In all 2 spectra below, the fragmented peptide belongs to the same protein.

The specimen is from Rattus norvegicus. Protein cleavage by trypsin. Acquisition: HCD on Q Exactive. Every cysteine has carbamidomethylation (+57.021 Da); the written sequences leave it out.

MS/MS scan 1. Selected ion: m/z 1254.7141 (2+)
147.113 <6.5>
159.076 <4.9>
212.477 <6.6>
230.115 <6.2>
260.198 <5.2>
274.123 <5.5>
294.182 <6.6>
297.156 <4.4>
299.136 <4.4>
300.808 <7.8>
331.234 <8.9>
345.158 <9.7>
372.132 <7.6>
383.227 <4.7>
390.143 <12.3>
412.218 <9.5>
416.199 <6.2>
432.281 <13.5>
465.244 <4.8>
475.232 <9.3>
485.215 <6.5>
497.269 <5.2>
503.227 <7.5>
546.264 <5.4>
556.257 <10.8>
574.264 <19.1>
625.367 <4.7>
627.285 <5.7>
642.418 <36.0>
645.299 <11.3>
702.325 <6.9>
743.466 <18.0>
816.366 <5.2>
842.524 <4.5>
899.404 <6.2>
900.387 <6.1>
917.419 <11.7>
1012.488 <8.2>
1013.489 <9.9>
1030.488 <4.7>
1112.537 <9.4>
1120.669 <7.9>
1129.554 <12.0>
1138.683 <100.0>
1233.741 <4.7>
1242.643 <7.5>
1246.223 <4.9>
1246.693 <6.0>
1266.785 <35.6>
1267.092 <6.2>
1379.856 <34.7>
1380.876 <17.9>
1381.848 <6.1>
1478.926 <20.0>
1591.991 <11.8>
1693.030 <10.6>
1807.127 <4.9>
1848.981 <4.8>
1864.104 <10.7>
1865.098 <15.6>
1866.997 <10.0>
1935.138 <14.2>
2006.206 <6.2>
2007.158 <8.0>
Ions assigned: y1 = 147.113, y2 = 260.198, y3 = 331.234, y4 = 432.281, y6 = 642.418, y7 = 743.466, y8 = 842.524, y11 = 1138.683, y12 = 1266.785, y13 = 1379.856, y14 = 1478.926, y15 = 1591.991, y16 = 1693.030, y17 = 1807.127, y18 = 1864.104, y19 = 1935.138, y20 = 2006.206, b2 = 159.076, b3 = 230.115, b4 = 390.143, b5 = 503.227, b6 = 574.264, b7 = 645.299, b8 = 702.325, b9 = 816.366, b10 = 917.419, b11 = 1030.488, b12 = 1129.554, b13 = 1242.643, b19 = 1866.997, y11-18 = 1120.669, b4-18 = 372.132, b5-18 = 485.215, b6-18 = 556.257, b7-18 = 627.285, b10-18 = 899.404, b10-17 = 900.387, b11-18 = 1012.488, b11-17 = 1013.489, b12-17 = 1112.537, b19-18 = 1848.981, a5 = 475.232, precursor-17^2 = 1246.223, internal CL = 274.123, internal PAQ = 297.156, internal ACL = 345.158, internal PLTA = 383.227, internal PAQVT = 497.269, y18 M+1 = 1865.098
Candidates, best first:
1. SAACLAAGNTLVLKPAQVTPLTALK | secure, 99%

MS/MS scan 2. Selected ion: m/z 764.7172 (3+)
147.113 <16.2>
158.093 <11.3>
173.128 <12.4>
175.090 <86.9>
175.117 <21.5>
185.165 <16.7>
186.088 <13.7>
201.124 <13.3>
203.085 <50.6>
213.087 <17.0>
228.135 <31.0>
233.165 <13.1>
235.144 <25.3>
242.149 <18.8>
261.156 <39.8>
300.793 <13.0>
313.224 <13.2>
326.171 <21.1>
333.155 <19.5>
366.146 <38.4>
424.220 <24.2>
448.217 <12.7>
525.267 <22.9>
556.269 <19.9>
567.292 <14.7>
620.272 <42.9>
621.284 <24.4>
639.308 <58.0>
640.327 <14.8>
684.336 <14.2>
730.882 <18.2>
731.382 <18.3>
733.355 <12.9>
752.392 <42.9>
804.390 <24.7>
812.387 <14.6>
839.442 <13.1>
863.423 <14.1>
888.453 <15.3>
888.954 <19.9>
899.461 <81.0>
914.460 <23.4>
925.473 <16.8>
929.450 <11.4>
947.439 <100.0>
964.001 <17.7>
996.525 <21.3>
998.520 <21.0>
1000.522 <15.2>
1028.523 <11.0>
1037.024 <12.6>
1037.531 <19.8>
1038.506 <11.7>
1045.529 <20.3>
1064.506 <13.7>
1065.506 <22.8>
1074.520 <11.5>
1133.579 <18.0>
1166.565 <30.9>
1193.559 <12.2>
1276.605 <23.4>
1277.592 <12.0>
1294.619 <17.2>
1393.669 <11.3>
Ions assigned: y1 = 147.113, y2 = 261.156, y3 = 424.220, y4 = 525.267, y5 = 639.308, y6 = 752.392, y7 = 899.461, y8 = 998.520, y16^2 = 914.460, y17^2 = 964.001, y18^2 = 1045.529, b2 = 203.085, b3 = 366.146, b9 = 1065.506, b11 = 1193.559, b12 = 1294.619, b13 = 1393.669, y18-17^2 = 1037.024, b12-18 = 1276.605, b12-17 = 1277.592, b19-18^2 = 1064.506, a2 = 175.090, internal TV-28 = 173.128, internal TV = 201.124, internal IN = 228.135
Candidates, best first:
1. AMYVSDRLEAGTVFINTYNK | secure, 99%
Apparently also in the isolation window: LQVEHTVTEEITDVDLVHAQIHVSEGR (4+), giving y1 = 175.117, b2 = 242.149, y4 = 448.217, y6 = 684.336, y9 = 996.525, b9 = 1037.531, y10 = 1133.579, b10 = 1166.565

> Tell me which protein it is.
10-formyltetrahydrofolate dehydrogenase (Aldh1l2, A0A8I5ZRH3).

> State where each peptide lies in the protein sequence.
SAACLAAGNTLVLKPAQVTPLTALK (605-629), AMYVSDRLEAGTVFINTYNK (867-886).

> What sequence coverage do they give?
45 of its 923 residues (5%).